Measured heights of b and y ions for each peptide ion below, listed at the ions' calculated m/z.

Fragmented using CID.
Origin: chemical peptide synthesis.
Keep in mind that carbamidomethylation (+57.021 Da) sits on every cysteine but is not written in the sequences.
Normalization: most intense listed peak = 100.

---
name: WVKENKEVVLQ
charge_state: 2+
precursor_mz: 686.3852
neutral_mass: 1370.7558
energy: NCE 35
peaks:
  260.160: 20  # y2
  286.155: 9  # b2
  359.229: 5  # y3
  414.250: 3  # b3
  457.740: 1  # b7++
  458.297: 3  # y4
  507.274: 4  # b8++
  543.293: 11  # b4
  543.811: 68  # y9++
  556.809: 11  # b9++
  587.340: 4  # y5
  593.346: 10  # y10++
  613.351: 100  # b10++
  657.336: 5  # b5
  715.435: 5  # y6
  785.430: 6  # b6
  829.478: 12  # y7
  914.473: 4  # b7
  958.520: 20  # y8
  1013.541: 27  # b8
  1086.615: 21  # y9
  1112.610: 51  # b9
  1185.684: 1  # y10
  1225.694: 36  # b10

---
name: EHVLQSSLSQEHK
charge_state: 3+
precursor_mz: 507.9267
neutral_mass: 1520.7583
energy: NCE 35
peaks:
  267.109: 7  # b2
  314.656: 4  # y5++
  458.230: 15  # y8++
  522.259: 7  # y9++
  541.273: 4  # y4
  578.801: 44  # y10++
  619.804: 4  # b11++
  628.305: 100  # y5
  688.334: 7  # b12++
  741.389: 7  # y6

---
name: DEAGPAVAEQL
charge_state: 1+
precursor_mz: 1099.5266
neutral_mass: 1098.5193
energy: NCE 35
peaks:
  460.240: 2  # y4
  541.225: 6  # b6
  559.309: 6  # y5
  630.346: 2  # y6
  640.294: 51  # b7
  711.331: 32  # b8
  727.398: 25  # y7
  784.420: 52  # y8
  840.373: 62  # b9
  855.457: 43  # y9
  968.432: 100  # b10
  984.500: 4  # y10

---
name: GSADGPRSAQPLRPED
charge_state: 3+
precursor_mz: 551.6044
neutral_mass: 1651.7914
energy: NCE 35
peaks:
  216.098: 1  # b3
  331.125: 7  # b4
  360.140: 4  # y3
  363.693: 55  # y6++
  388.146: 3  # b5
  400.188: 7  # b9++
  427.722: 4  # y7++
  463.241: 4  # y8++
  464.218: 72  # b10++
  485.199: 4  # b6
  506.757: 6  # y9++
  512.744: 7  # b11++
  516.241: 11  # y4
  569.286: 4  # b12++
  584.807: 2  # y10++
  629.325: 5  # y5
  633.333: 33  # y11++
  641.300: 5  # b7
  647.337: 4  # b13++
  661.844: 47  # y12++
  695.863: 1  # b14++
  719.358: 45  # y13++
  726.378: 100  # y6
  728.332: 24  # b8
  754.876: 18  # y14++
  760.384: 6  # b15++
  799.369: 6  # b9
  854.437: 4  # y7
  927.428: 14  # b10

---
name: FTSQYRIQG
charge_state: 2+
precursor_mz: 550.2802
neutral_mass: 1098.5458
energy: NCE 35
peaks:
  204.098: 6  # y2
  249.123: 29  # b2
  317.182: 8  # y3
  318.677: 10  # y5++
  336.155: 1  # b3
  382.706: 1  # y6++
  426.222: 22  # y7++
  448.735: 4  # b7++
  464.214: 9  # b4
  473.283: 32  # y4
  476.746: 5  # y8++
  512.764: 65  # b8++
  627.277: 8  # b5
  636.346: 61  # y5
  764.405: 17  # y6
  783.378: 20  # b6
  851.437: 100  # y7
  896.462: 29  # b7
  952.485: 5  # y8

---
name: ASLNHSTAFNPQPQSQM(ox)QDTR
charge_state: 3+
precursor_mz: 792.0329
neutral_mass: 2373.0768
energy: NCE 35
peaks:
  276.167: 7  # y2
  391.194: 2  # y3
  519.252: 3  # y4
  522.249: 7  # b10++
  553.748: 57  # y9++
  570.775: 5  # b11++
  617.778: 4  # y10++
  634.805: 34  # b12++
  666.288: 51  # y5
  683.331: 3  # b13++
  711.342: 2  # b7
  723.326: 23  # y12++
  747.360: 7  # b14++
  782.379: 8  # b8
  832.378: 4  # y14++
  854.906: 4  # b16++
  881.378: 10  # y7
  882.902: 2  # y15++
  926.418: 1  # y16++
  928.423: 5  # b17++
  929.448: 22  # b9
  992.453: 4  # b18++
  1009.437: 2  # y8
  1043.490: 73  # b10
  1049.966: 8  # b19++
  1100.490: 2  # b20++
  1106.490: 100  # y9
  1108.511: 15  # y19++
  1268.602: 31  # b12
  1331.601: 2  # y11

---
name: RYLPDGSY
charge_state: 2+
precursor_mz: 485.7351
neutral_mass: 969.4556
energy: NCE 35
peaks:
  182.081: 40  # y1
  269.113: 12  # y2
  320.172: 4  # b2
  326.135: 4  # y3
  395.198: 9  # b7++
  433.256: 100  # b3
  441.162: 4  # y4
  530.309: 2  # b4
  538.214: 79  # y5
  645.336: 9  # b5
  651.298: 2  # y6
  702.357: 20  # b6
  789.389: 80  # b7

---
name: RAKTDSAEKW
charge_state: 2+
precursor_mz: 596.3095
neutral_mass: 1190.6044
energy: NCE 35
peaks:
  333.192: 8  # y2
  356.240: 2  # b3
  430.217: 10  # b8++
  462.235: 2  # y3
  494.265: 100  # b9++
  518.259: 1  # y9++
  572.315: 25  # b5
  620.304: 12  # y5
  659.347: 2  # b6
  730.384: 11  # b7
  859.427: 40  # b8
  987.522: 3  # b9

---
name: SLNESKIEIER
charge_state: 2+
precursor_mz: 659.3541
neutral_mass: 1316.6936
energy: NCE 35
peaks:
  201.123: 2  # b2
  304.162: 7  # y2
  315.166: 3  # b3
  417.246: 35  # y3
  437.753: 6  # y7++
  444.209: 11  # b4
  502.275: 3  # y8++
  507.777: 1  # b9++
  531.241: 8  # b5
  546.288: 42  # y4
  559.296: 100  # y9++
  572.298: 2  # b10++
  615.838: 10  # y10++
  772.420: 17  # b7
  787.467: 29  # y6
  874.499: 70  # y7
  901.463: 13  # b8
  1003.542: 25  # y8
  1014.547: 6  # b9
  1117.585: 25  # y9
  1143.589: 10  # b10

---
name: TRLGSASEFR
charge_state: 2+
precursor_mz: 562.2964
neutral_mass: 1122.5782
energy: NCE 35
peaks:
  175.119: 5  # y1
  258.156: 5  # b2
  305.153: 7  # y5++
  322.187: 84  # y2
  371.240: 1  # b3
  511.773: 3  # y9++
  515.294: 2  # b5
  538.262: 4  # y4
  586.331: 3  # b6
  609.299: 4  # y5
  673.363: 5  # b7
  696.331: 4  # y6
  753.353: 15  # y7
  802.405: 100  # b8
  866.437: 27  # y8
  949.474: 10  # b9

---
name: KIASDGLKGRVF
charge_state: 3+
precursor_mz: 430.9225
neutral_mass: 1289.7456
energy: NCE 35
peaks:
  166.086: 5  # y1
  242.186: 1  # b2
  303.690: 3  # y5++
  343.198: 3  # b7++
  360.232: 2  # y6++
  388.742: 67  # y7++
  407.245: 4  # b8++
  421.256: 2  # y3
  446.256: 1  # y8++
  478.277: 9  # y4
  489.772: 5  # y9++
  513.806: 5  # b10++
  515.282: 12  # b5
  525.291: 47  # y10++
  563.341: 8  # b11++
  572.304: 3  # b6
  581.833: 100  # y11++
  606.372: 5  # y5
  685.388: 2  # b7

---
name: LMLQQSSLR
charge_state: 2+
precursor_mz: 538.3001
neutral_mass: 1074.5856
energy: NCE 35
peaks:
  175.119: 5  # y1
  245.132: 32  # b2
  288.203: 5  # y2
  358.216: 11  # b3
  359.696: 6  # y6++
  375.235: 16  # y3
  416.238: 56  # y7++
  462.267: 30  # y4
  481.758: 13  # y8++
  486.274: 13  # b4
  590.326: 51  # y5
  614.333: 10  # b5
  701.365: 10  # b6
  718.384: 56  # y6
  788.397: 2  # b7
  831.468: 100  # y7
  901.481: 4  # b8
  962.509: 4  # y8

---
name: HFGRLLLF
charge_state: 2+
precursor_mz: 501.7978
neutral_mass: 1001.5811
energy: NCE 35
peaks:
  166.086: 6  # y1
  249.632: 2  # b4++
  279.170: 7  # y2
  285.135: 42  # b2
  306.174: 2  # b5++
  342.156: 3  # b3
  359.734: 4  # y6++
  362.716: 36  # b6++
  392.254: 2  # y3
  419.258: 100  # b7++
  433.268: 4  # y7++
  611.341: 2  # b5
  661.440: 19  # y5
  718.461: 77  # y6
  724.425: 12  # b6
  837.509: 11  # b7
  865.529: 50  # y7

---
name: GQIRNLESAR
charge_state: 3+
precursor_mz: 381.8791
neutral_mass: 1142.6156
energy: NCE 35
peaks:
  175.119: 2  # y1
  186.087: 26  # b2
  228.140: 4  # b4++
  246.156: 2  # y2
  285.161: 2  # b5++
  288.161: 5  # y5++
  299.171: 5  # b3
  333.188: 73  # y3
  341.703: 23  # b6++
  406.225: 28  # b7++
  423.233: 34  # y7++
  449.741: 2  # b8++
  455.272: 2  # b4
  462.231: 31  # y4
  479.775: 100  # y8++
  485.259: 6  # b9++
  569.315: 3  # b5
  575.315: 1  # y5
  682.399: 2  # b6